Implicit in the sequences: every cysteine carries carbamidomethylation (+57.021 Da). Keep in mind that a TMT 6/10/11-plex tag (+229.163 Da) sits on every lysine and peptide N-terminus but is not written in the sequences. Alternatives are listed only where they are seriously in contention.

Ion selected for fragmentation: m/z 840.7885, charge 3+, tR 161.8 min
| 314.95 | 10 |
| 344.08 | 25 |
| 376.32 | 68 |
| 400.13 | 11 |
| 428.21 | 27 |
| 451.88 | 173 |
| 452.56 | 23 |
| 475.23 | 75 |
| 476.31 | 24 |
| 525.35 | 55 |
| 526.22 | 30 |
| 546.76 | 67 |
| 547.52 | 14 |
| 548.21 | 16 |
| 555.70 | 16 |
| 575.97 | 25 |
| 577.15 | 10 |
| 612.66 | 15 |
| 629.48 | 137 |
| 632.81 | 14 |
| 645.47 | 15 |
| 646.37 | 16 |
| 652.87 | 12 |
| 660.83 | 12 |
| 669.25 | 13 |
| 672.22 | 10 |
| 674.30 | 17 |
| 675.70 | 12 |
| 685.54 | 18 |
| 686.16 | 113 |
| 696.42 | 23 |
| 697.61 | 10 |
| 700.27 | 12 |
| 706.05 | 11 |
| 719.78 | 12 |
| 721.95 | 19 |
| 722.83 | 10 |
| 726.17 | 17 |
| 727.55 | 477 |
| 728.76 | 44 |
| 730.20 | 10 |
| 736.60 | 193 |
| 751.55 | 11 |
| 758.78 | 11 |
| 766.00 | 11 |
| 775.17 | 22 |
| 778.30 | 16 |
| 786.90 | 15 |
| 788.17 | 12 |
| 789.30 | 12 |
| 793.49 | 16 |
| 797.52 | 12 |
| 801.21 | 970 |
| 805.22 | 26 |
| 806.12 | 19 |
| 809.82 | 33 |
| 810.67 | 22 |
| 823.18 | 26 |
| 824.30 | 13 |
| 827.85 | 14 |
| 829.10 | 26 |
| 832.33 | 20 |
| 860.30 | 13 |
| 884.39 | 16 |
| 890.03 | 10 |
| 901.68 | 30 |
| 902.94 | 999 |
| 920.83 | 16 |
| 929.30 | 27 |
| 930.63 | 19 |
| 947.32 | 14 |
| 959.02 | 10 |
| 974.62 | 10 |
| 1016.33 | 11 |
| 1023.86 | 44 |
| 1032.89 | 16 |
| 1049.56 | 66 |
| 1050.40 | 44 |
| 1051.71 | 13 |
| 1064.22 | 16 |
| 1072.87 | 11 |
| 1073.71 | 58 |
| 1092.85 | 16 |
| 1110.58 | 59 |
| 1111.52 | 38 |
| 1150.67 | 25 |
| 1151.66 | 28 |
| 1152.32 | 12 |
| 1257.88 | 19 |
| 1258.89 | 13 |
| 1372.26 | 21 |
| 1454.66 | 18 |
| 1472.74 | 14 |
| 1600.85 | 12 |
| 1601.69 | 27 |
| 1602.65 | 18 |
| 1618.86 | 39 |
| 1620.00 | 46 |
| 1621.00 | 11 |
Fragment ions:
* 376.32 = y1
* 475.23 = y2
* 451.88 = y6(2+)
* 1049.56 = y7
* 525.35 = y7(2+)
* 1150.67 = y8
* 575.97 = y8(2+)
* 1110.58 = b8
* 629.48 = b9(2+)
* 686.16 = b10(2+)
* 736.60 = b11(2+)
* 1618.86 = b12
* 727.55 = b11-H2O(2+)
* 801.21 = b12-H2O(2+)
* 476.31 = y2+i
* 1050.40 = y7+i
* 1111.52 = b8+i
* 1620.00 = b12+i
Possible peptides:
* TTLEDASYFLTFPCGIVK, 0.99
PTMs: only the fixed ones
Chemical formula: C111[13C]8H184N22[15N]2O33S
Theoretical neutral mass: 2519.3387 Da
Precursor mass error: +2.0 ppm
Share of listed intensity explained: 52%
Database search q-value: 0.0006
Species: Paratrimastix pyriformis
Observed mass: 2519.344 Da
Order not fixed by the main ion series: T1-Y8, P13-I16

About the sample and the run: The biological material was derived from Paratrimastix pyriformis. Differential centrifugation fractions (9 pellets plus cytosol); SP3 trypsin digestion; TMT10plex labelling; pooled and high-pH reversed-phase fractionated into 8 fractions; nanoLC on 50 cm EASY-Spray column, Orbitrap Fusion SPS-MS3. Conditions of this sample: material: cells; tmt channels: differential centrifugation subcellular fractions (LOPIT). Protein cleavage by trypsin. Fragment spectra were generated by CID and measured on Orbitrap Fusion. Low-resolution MS/MS; allow 0.5 m/z on fragment masses.